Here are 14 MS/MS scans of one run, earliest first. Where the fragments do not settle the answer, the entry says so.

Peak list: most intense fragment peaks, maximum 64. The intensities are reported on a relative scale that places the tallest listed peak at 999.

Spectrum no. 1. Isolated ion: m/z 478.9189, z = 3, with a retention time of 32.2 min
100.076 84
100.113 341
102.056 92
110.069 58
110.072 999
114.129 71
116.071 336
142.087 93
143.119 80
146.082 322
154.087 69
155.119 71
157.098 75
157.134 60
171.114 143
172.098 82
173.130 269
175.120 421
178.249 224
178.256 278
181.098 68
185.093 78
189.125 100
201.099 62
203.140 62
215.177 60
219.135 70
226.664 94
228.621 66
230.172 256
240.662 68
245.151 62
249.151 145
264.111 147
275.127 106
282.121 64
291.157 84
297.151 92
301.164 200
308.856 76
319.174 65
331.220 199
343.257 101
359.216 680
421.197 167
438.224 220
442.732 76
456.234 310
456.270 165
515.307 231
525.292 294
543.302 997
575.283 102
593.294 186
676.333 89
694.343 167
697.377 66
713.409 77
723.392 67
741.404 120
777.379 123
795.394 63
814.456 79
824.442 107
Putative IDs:
* (+229.16)-EPSPTTHH(+15.99)QR (0.45)
Measured neutral mass: 1433.735 Da
Interpreted peaks: Imm-H at 110.072 | b(3) at 543.302 | b(1) at 359.216 | y(1) at 175.120 | y(3) at 456.234 | b(3)-H2O at 525.292 | intact tag at 230.172 | a(3) at 515.307 | y(3)-H2O at 438.224 | a(1) at 331.220 | y(4) at 593.294 | y(5) at 694.343 | b(2) at 456.270 | y(6)-H2O at 777.379 | b(5) at 741.404 | b(6)-H2O at 824.442 | y(4)-H2O at 575.283 | Imm-E at 102.056 | y(4)^2 at 297.151 | y(5)-H2O at 676.333 | internal PS at 185.093 | a(5) at 713.409 | internal PS-CO at 157.098 | b(5)-H2O at 723.392 | y(3)^2 at 228.621 | internal H(+15.99)Q at 282.121 | y(6) at 795.394

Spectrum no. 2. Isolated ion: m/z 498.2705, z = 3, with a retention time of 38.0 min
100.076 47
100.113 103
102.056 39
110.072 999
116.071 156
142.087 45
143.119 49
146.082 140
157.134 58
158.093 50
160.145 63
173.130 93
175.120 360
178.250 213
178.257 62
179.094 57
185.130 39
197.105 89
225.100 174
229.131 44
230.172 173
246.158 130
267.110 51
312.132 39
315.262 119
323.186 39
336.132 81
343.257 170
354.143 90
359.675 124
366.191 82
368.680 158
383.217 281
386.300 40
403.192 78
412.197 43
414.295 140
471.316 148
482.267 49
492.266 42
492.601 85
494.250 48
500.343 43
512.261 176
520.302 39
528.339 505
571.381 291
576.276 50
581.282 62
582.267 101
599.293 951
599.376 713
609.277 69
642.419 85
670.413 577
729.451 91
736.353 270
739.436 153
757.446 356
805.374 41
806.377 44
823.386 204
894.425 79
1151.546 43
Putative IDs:
* (+229.16)-IAGGAASHSEHAR (0.99)
Calculated mass: 1491.7745 Da
Measured neutral mass: 1491.790 Da
Peptide ends: one end was not made by the enzyme
Interpreted peaks: Imm-H at 110.072 | y(5) at 599.293 | b(5) at 599.376 | b(6) at 670.413 | b(4) at 528.339 | y(1) at 175.120 | b(7) at 757.446 | a(5) at 571.381 | y(3) at 383.217 | y(6) at 736.353 | y(7) at 823.386 | y(4) at 512.261 | internal SH at 225.100 | intact tag at 230.172 | b(1) at 343.257 | y(6)^2 at 368.680 | b(7)-H2O at 739.436 | b(3) at 471.316 | b(2) at 414.295 | y(2) at 246.158 | y(6)-H2O^2 at 359.675 | a(1) at 315.262 | y(5)-NH3 at 582.267 | a(7) at 729.451 | internal HSE at 354.143 | internal SH-CO at 197.105 | a(6) at 642.419 | y(3)-NH3 at 366.191 | internal HSE-H2O at 336.132 | y(8) at 894.425 | y(7)-H2O^2 at 403.192 | y(5)-H2O at 581.282 | internal EH at 267.110 | y(1)-NH3 at 158.093 | b(9)-H2O^2 at 482.267 | y(4)-H2O at 494.250 | y(2)-NH3 at 229.131 | y(7)^2 at 412.197 | a(4) at 500.343 | precursor-H2O^3 at 492.266 | y(7)-H2O at 805.374 | a(2) at 386.300 | Imm-E at 102.056 | internal SHS at 312.132

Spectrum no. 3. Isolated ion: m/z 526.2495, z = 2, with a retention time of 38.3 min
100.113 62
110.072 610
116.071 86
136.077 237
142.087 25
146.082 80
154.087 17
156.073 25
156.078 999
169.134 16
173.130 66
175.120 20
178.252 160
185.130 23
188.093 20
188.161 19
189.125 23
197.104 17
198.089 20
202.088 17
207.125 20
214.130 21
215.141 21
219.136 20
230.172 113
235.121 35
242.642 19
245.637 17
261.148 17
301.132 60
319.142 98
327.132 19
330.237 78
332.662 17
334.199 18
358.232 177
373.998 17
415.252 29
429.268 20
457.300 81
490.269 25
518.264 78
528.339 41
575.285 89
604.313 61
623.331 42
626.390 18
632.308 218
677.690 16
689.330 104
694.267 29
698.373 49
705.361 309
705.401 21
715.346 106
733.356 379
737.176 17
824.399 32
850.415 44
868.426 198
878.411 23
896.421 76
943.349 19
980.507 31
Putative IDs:
* (+229.16)-QC(+57.02)GGTYH (0.98)
Calculated mass: 1050.4756 Da
Measured neutral mass: 1050.484 Da
Peptide ends: one end was not made by the enzyme
Interpreted peaks: y(1) at 156.078 | Imm-H at 110.072 | b(5) at 733.356 | a(5) at 705.361 | Imm-Y at 136.077 | b(4) at 632.308 | a(6) at 868.426 | b(1) at 358.232 | intact tag at 230.172 | b(5)-H2O at 715.346 | y(2) at 319.142 | b(3) at 575.285 | a(1) at 330.237 | b(2) at 518.264 | b(6) at 896.421 | a(4) at 604.313 | y(2)-H2O at 301.132 | y(6) at 694.267 | a(2) at 490.269 | b(6)-H2O at 878.411

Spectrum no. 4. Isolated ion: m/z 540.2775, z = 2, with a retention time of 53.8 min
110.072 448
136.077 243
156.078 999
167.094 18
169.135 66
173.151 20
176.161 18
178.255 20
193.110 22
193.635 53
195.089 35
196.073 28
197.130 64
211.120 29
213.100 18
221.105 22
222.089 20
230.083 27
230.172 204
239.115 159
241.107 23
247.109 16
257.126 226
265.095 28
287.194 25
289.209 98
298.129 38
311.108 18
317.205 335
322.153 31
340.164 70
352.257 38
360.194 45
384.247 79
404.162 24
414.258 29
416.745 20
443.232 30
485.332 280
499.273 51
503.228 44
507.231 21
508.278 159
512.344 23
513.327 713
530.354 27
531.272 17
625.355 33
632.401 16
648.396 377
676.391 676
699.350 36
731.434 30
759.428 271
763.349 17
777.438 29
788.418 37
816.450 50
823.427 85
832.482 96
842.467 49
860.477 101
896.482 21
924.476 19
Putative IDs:
* (+229.16)-SPVYM(+15.99)TH (0.98)
Calculated mass: 1078.5320 Da
Measured neutral mass: 1078.540 Da
Peptide ends: one end was not made by the enzyme
Interpreted peaks: y(1) at 156.078 | b(3) at 513.327 | b(4) at 676.391 | Imm-H at 110.072 | a(4) at 648.396 | b(1) at 317.205 | a(3) at 485.332 | b(5)-CH4SO at 759.428 | Imm-Y at 136.077 | y(2) at 257.126 | intact tag at 230.172 | precursor-CH4SO^2 at 508.278 | y(2)-H2O at 239.115 | b(6)-CH4SO at 860.477 | a(1) at 289.209 | b(5) at 823.427 | y(3)-CH4SO at 340.164 | internal PV-CO at 169.135 | internal PV at 197.130 | internal PVY at 360.194 | y(4)-CH4SO at 503.228 | y(6)-CH4SO at 699.350 | b(2) at 414.258 | y(3) at 404.162 | a(6) at 896.482 | internal PVYM(+15.99) at 507.231 | b(6) at 924.476 | internal YM(+15.99) at 311.108 | precursor-H2O^2 at 531.272 | y(6) at 763.349

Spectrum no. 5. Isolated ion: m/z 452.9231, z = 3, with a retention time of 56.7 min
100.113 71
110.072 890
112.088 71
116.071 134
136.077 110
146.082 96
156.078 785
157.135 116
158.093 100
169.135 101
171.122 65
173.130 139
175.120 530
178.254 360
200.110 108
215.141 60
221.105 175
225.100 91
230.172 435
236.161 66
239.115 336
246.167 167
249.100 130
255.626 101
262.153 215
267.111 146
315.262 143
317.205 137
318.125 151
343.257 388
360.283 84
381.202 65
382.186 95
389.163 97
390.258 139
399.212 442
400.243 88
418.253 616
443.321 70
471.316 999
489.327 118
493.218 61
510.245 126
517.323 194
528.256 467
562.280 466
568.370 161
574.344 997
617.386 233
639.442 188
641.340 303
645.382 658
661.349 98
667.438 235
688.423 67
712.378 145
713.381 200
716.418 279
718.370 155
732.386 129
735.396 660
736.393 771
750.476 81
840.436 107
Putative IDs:
* (+229.16)-STVGAALEHSR (0.99)
Calculated mass: 1355.7360 Da
Measured neutral mass: 1355.747 Da
Peptide ends: one end was not made by the enzyme
Interpreted peaks: b(4) at 574.344 | Imm-H at 110.072 | b(5) at 645.382 | b(2) at 418.253 | y(1) at 175.120 | y(4) at 528.256 | y(3) at 399.212 | intact tag at 230.172 | internal EH-CO at 239.115 | y(5) at 641.340 | b(6) at 716.418 | a(5) at 617.386 | y(2) at 262.153 | b(3) at 517.323 | internal EH at 267.111 | y(6) at 712.378 | a(2) at 390.258 | b(1) at 317.205 | internal EH-H2O at 249.100 | y(4)-H2O at 510.245 | a(3) at 489.327 | y(3)^2 at 200.110 | y(8) at 840.436 | y(4)-H2O^2 at 255.626 | y(1)-NH3 at 158.093 | y(3)-NH3 at 382.186 | internal HS at 225.100 | b(2)-H2O at 400.243 | Imm-R-NH3 at 112.088 | a(6) at 688.423 | y(3)-H2O at 381.202

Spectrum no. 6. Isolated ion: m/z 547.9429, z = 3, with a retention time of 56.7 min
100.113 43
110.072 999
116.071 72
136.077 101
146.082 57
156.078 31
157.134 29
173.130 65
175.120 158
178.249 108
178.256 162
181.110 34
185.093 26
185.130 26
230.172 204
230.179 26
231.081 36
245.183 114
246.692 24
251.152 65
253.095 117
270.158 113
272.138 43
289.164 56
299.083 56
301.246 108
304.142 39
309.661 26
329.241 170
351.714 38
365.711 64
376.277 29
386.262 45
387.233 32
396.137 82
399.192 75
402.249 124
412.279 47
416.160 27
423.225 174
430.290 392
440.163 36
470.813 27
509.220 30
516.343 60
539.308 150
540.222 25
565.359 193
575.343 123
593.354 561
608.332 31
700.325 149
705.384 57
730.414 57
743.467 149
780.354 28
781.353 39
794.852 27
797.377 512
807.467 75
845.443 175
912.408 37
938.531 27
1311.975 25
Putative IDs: unidentified
Measured neutral mass: 1640.807 Da

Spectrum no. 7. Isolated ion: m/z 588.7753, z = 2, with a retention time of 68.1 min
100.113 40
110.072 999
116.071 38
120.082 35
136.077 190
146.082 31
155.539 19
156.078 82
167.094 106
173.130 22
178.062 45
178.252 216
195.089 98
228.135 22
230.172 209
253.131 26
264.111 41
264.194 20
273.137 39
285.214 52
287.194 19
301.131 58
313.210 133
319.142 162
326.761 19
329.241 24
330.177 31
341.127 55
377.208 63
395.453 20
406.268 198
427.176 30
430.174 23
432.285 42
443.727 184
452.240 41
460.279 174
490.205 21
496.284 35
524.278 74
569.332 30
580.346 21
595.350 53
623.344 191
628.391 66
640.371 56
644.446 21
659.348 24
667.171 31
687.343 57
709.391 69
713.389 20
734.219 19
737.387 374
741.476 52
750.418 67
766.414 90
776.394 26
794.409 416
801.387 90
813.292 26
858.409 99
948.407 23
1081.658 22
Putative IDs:
* (+229.16)-M(+15.99)FYNGHY (0.40)
Measured neutral mass: 1175.536 Da
Interpreted peaks: Imm-H at 110.072 | b(5)-CH4SO at 794.409 | b(4)-CH4SO at 737.387 | intact tag at 230.172 | b(3)-CH4SO at 623.344 | Imm-Y at 136.077 | b(2)-CH4SO at 460.279 | y(2) at 319.142 | b(5) at 858.409 | b(4) at 801.387 | b(2) at 524.278 | b(1) at 377.208 | y(2)-H2O at 301.131 | b(3) at 687.343 | Imm-F at 120.082 | a(2) at 496.284 | a(3) at 659.348 | y(4) at 490.205

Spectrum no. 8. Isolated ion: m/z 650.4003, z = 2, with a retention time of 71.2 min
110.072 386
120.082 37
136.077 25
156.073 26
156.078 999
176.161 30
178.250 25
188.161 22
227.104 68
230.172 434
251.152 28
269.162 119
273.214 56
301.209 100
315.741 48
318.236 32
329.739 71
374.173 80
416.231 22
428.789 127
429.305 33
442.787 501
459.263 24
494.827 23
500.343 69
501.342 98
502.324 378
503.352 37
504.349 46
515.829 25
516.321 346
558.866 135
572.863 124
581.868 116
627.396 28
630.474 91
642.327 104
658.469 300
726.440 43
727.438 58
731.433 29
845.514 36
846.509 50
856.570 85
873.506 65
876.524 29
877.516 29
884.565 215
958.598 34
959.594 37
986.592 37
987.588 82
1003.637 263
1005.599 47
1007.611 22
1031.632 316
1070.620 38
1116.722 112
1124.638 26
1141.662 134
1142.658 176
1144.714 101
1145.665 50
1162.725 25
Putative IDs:
* (+229.16)-AK(+229.16)PEFLH (0.90)
Calculated mass: 1298.7753 Da
Measured neutral mass: 1298.786 Da
Peptide ends: one end was not made by the enzyme
Interpreted peaks: y(1) at 156.078 | b(4)^2 at 442.787 | intact tag at 230.172 | Imm-H at 110.072 | b(5)^2 at 516.321 | b(5) at 1031.632 | b(2) at 658.469 | a(5) at 1003.637 | b(4) at 884.565 | b(6)^2 at 572.863 | y(2) at 269.162 | a(6) at 1116.722 | y(5) at 642.327 | b(6) at 1144.714 | b(1) at 301.209 | a(2) at 630.474 | a(4) at 856.570 | internal PEF at 374.173 | internal PE at 227.104 | a(1) at 273.214 | Imm-F at 120.082 | internal K(+229.16)PEF at 731.433 | y(2)-H2O at 251.152 | y(3) at 416.231

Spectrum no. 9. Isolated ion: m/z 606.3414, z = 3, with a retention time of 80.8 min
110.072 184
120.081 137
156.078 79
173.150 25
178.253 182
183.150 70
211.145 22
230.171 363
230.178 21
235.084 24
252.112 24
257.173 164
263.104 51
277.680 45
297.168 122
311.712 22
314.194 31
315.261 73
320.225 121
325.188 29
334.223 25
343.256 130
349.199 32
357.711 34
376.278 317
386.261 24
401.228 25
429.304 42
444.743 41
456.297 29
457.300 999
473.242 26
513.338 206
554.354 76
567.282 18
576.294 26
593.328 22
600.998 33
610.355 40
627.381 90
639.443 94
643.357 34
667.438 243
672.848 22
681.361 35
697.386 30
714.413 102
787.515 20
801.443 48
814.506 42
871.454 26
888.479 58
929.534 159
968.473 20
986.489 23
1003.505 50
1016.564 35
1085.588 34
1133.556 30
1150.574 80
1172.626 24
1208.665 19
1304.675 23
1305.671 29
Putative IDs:
* (+229.16)-LNPIFDSSSNHK(+229.16) (0.99)
Calculated mass: 1815.9885 Da
Measured neutral mass: 1816.002 Da
Peptide ends: one end was not made by the enzyme
Interpreted peaks: b(2) at 457.300 | intact tag at 230.171 | y(1) at 376.278 | b(4) at 667.438 | y(2) at 513.338 | Imm-H at 110.072 | y(2)^2 at 257.173 | b(6) at 929.534 | Imm-F at 120.081 | b(1) at 343.256 | y(4) at 714.413 | a(4) at 639.443 | y(3) at 627.381 | y(8) at 1150.574 | b(3) at 554.354 | a(1) at 315.261 | internal PI-CO at 183.150 | y(6) at 888.479 | internal FD at 263.104 | y(7) at 1003.505 | y(5) at 801.443 | b(5) at 814.506 | a(2) at 429.304 | y(6)^2 at 444.743 | y(3)-NH3 at 610.355 | b(7) at 1016.564 | y(4)^2 at 357.711 | b(8)-H2O at 1085.588 | y(4)-NH3^2 at 349.199 | y(3)^2 at 314.194 | y(8)-NH3 at 1133.556 | y(4)-NH3 at 697.386 | b(10)+i at 1305.671 | internal NPI at 325.188 | internal PIFD at 473.242 | y(6)-NH3 at 871.454 | y(5)^2 at 401.228 | b(9)-H2O at 1172.626 | internal NH at 252.112 | b(10) at 1304.675 | internal PI at 211.145 | y(8)-NH3^2 at 567.282

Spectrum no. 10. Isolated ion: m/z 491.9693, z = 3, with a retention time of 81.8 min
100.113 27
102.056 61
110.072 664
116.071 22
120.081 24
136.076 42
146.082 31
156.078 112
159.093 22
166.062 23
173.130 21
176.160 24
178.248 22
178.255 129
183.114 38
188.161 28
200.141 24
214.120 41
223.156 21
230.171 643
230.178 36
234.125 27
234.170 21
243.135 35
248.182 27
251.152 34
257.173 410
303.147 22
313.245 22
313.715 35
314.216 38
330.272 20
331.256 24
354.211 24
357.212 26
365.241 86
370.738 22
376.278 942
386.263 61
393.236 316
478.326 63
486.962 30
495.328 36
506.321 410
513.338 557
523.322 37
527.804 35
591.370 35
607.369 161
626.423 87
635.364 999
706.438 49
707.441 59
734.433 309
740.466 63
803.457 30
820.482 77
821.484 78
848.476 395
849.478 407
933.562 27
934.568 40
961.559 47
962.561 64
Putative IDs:
* (+229.16)-YLEVNLHK(+229.16) (0.99)
Calculated mass: 1472.8757 Da
Measured neutral mass: 1472.886 Da
Peptide ends: one end was not made by the enzyme
Interpreted peaks: b(3) at 635.364 | y(1) at 376.278 | Imm-H at 110.072 | intact tag at 230.171 | y(2) at 513.338 | y(2)^2 at 257.173 | b(2) at 506.321 | b(5)+i at 849.478 | b(5) at 848.476 | b(1) at 393.236 | b(4) at 734.433 | a(3) at 607.369 | y(3) at 626.423 | a(1) at 365.241 | a(5)+i at 821.484 | a(5) at 820.482 | y(4) at 740.466 | a(2) at 478.326 | Imm-E at 102.056 | a(4) at 706.438 | b(6) at 961.559 | Imm-Y at 136.076 | internal VN at 214.120 | y(2)-H2O at 495.328 | y(3)^2 at 313.715 | internal LE at 243.135 | internal LH at 251.152 | a(6) at 933.562 | y(4)^2 at 370.738 | internal LH-CO at 223.156

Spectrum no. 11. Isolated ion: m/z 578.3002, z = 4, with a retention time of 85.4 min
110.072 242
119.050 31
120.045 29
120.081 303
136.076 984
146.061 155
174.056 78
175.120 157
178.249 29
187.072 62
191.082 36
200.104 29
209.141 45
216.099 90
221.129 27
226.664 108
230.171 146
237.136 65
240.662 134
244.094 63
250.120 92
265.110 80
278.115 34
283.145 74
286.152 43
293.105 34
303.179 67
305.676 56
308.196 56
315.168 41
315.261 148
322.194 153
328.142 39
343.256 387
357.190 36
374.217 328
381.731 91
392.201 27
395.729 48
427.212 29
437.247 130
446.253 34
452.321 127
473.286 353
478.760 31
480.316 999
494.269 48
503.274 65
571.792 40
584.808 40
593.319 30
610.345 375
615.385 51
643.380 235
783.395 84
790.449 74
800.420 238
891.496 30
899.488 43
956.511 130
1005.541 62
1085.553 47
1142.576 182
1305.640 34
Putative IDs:
* (+229.16)-IHYFTNYGEGVW(+3.99)HVAQR (0.90)
Calculated mass: 2309.1544 Da
Measured neutral mass: 2309.172 Da
Interpreted peaks: b(2) at 480.316 | Imm-Y at 136.076 | b(1) at 343.256 | y(5) at 610.345 | y(4) at 473.286 | y(3) at 374.217 | Imm-F at 120.081 | Imm-H at 110.072 | y(6) at 800.420 | b(3) at 643.380 | y(10) at 1142.576 | y(1) at 175.120 | b(3)^2 at 322.194 | a(1) at 315.261 | intact tag at 230.171 | b(2)^2 at 240.662 | y(8) at 956.511 | b(5)-H2O^2 at 437.247 | a(2) at 452.321 | internal NY-CO at 250.120 | internal TN at 216.099 | y(6)-NH3 at 783.395 | b(4) at 790.449 | y(2) at 303.179 | b(6)^2 at 503.274 | internal HV at 237.136 | internal GEG at 244.094 | b(6) at 1005.541 | internal GE at 187.072 | y(5)^2 at 305.676 | a(3) at 615.385 | b(6)-H2O^2 at 494.269 | b(4)^2 at 395.729 | y(9) at 1085.553 | internal HV-CO at 209.141 | y(2)-NH3 at 286.152 | y(7) at 899.488 | y(10)^2 at 571.792 | b(7)^2 at 584.808 | internal W(+3.99)H at 328.142 | y(3)-NH3 at 357.190 | b(5)^2 at 446.253 | y(11) at 1305.640 | internal NY at 278.115 | y(8)^2 at 478.760 | b(5) at 891.496 | y(5)-NH3 at 593.319 | internal VW(+3.99)H at 427.212 | internal AQ at 200.104 | y(6)-NH3^2 at 392.201

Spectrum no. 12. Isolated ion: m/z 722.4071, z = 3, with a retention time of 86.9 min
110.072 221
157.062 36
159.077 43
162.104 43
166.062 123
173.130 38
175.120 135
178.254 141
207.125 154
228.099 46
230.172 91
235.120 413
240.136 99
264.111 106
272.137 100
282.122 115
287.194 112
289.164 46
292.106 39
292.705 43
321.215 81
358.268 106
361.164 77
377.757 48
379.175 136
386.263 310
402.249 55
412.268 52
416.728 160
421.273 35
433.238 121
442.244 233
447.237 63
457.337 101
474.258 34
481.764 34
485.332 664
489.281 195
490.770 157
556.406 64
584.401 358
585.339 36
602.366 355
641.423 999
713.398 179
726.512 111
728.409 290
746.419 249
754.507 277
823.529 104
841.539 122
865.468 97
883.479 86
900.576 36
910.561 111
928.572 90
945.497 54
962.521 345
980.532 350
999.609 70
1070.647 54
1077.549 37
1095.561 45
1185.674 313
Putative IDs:
* (+229.16)-GVVVGLSSAADPH(+15.99)QLSLNR (0.55)
Measured neutral mass: 2164.199 Da
Interpreted peaks: b(5) at 641.423 | b(3) at 485.332 | b(4) at 584.401 | y(5) at 602.366 | y(8) at 980.532 | y(8)-H2O at 962.521 | b(11) at 1185.674 | b(2) at 386.263 | b(6) at 754.507 | y(7)^2 at 442.244 | Imm-H at 110.072 | y(4) at 489.281 | y(6)-NH3 at 713.398 | y(8)^2 at 490.770 | internal PH(+15.99)Q at 379.175 | y(1) at 175.120 | b(7) at 841.539 | y(7)-H2O^2 at 433.238 | internal H(+15.99)Q at 282.122 | b(1) at 287.194 | a(6) at 726.512 | b(8)-H2O at 910.561 | a(2) at 358.268 | b(7)-H2O at 823.529 | a(3) at 457.337 | y(2)-NH3 at 272.137 | y(7)-H2O at 865.468 | intact tag at 230.172 | b(8) at 928.572 | y(7) at 883.479 | b(9) at 999.609 | a(4) at 556.406 | y(3) at 402.249 | b(10) at 1070.647 | y(2) at 289.164 | y(9) at 1095.561 | internal SA at 159.077 | y(9)-H2O at 1077.549 | y(5)-NH3 at 585.339 | a(8) at 900.576 | y(8)-H2O^2 at 481.764

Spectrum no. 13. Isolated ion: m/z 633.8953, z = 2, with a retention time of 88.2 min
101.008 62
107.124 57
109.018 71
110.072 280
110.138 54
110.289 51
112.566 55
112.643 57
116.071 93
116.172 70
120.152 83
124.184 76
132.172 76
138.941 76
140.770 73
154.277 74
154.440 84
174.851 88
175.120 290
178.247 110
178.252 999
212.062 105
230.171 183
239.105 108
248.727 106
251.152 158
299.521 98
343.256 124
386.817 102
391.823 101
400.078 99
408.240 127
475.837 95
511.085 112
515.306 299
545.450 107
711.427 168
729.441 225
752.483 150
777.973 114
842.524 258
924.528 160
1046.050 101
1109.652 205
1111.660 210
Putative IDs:
* (+229.16)-LGDLTIHIR (0.98)
Calculated mass: 1265.7659 Da
Measured neutral mass: 1265.776 Da
Interpreted peaks: b(3) at 515.306 | y(1) at 175.120 | Imm-H at 110.072 | b(6) at 842.524 | b(5) at 729.441 | intact tag at 230.171 | b(5)-H2O at 711.427 | y(8) at 924.528 | y(6) at 752.483 | y(3)-NH3 at 408.240 | b(1) at 343.256

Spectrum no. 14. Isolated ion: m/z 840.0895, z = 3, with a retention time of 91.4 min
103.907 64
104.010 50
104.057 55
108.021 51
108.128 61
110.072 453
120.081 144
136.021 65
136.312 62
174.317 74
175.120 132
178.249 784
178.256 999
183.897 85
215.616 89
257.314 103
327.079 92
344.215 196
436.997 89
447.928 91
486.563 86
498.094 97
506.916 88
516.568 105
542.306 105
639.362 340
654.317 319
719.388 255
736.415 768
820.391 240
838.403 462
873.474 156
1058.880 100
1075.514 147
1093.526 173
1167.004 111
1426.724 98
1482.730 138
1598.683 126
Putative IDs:
* (+229.16)-NFM(+31.99)PSPGTIEFYHPPGGPGVR (0.90)
Calculated mass: 2517.2314 Da
Measured neutral mass: 2517.247 Da
Interpreted peaks: y(8) at 736.415 | b(5) at 838.403 | Imm-H at 110.072 | y(7) at 639.362 | b(3) at 654.317 | y(8)-NH3 at 719.388 | b(5)-H2O at 820.391 | b(1) at 344.215 | b(8) at 1093.526 | y(9) at 873.474 | b(8)-H2O at 1075.514 | Imm-F at 120.081 | b(11) at 1482.730 | y(1) at 175.120 | y(6) at 542.306

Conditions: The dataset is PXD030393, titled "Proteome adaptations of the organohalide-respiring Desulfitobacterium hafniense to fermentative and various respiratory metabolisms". Organism of origin: Desulfitobacterium hafniense DCB-2. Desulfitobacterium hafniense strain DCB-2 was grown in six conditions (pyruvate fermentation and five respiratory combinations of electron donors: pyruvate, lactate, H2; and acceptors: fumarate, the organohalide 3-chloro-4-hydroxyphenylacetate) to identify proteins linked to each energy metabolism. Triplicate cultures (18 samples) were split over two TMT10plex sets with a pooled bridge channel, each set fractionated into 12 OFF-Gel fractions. Cell pellets sonicated, SDS-solubilised, FASP digestion with Lys-C/trypsin, TMT10plex labelling, pooled, OFF-Gel fractionation into 12 fractions; nano RP C18 LC on Orbitrap Fusion Lumos, top-speed DDA with HCD. The sample: strain: DCB-2; material: cells; extract: OFF-Gel peptide fraction; fraction: 10. Proteins were subjected to digestion with trypsin. Instrument: Orbitrap Fusion Lumos, HCD.